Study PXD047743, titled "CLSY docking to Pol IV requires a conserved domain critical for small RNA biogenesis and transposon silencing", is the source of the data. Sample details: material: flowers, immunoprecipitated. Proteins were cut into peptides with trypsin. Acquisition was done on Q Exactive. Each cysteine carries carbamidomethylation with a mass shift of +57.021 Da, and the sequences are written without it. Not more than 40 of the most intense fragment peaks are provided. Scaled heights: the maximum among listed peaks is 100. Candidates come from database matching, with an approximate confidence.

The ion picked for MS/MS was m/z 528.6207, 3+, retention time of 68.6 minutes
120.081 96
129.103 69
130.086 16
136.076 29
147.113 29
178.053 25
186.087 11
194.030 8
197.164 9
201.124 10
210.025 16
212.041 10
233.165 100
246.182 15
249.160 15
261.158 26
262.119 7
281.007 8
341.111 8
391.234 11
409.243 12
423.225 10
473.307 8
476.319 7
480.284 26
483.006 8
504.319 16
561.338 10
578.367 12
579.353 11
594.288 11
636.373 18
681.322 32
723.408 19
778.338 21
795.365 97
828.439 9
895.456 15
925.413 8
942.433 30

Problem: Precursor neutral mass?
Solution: By the relation M = (m/z − 1.00728) × 3, M is 1582.840 Da.

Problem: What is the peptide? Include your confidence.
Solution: {"KVYIGQGDSGVAYVK": 0.99}

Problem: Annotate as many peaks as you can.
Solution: y1-18 = 129.103, y1-17 = 130.086, imm(Y) = 136.076, y1 = 147.113, y2 = 246.182, b3 = 391.234, y3 = 409.243, y4 = 480.284, b4 = 504.319, b5 = 561.338, y5 = 579.353, y6 = 636.373, y7 = 723.408, y9 = 895.456
Likely interfering peptide: LFNSGNFEK (2+), giving b2 = 261.158, y3 = 423.225, y5 = 594.288, y6 = 681.322, y7 = 795.365, y8 = 942.433